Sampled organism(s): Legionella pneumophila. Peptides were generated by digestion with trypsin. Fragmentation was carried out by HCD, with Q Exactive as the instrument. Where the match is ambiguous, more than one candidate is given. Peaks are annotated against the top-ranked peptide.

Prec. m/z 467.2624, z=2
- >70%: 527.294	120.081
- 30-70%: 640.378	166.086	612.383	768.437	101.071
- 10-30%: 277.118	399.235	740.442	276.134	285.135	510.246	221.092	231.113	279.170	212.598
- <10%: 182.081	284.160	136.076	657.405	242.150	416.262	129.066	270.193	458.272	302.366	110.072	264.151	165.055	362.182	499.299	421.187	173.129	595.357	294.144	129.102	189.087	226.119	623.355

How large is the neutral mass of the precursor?
The value is 932.510 Da, the product of (m/z − 1.00728) and 2.

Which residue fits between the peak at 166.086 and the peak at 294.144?
The peaks are 128.058 apart, matching glutamine (Q) with residue mass 128.059.

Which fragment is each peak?
166.09 -> y_1 | 294.14 -> y_2 | 270.19 -> b_2 | 399.24 -> b_3 | 527.29 -> b_4 | 264.15 -> b_4++ | 640.38 -> b_5 | 768.44 -> b_6 | 276.13 -> y_2-H2O | 277.12 -> y_2-NH3 | 623.36 -> b_5-NH3 | 499.30 -> a_4 | 612.38 -> a_5 | 740.44 -> a_6 | 242.15 -> int QL | 101.07 -> Q immonium | 120.08 -> F immonium

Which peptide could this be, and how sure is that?
1) RLEQLQF - 0.98

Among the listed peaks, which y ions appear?
y1 and y2.

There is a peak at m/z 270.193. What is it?
Peak m/z 270.193 -> b_2: the first 2 residues (RL), charge 1+.

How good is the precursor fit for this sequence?
Since the calculated m/z is 467.2613, the error works out to +2.4 ppm.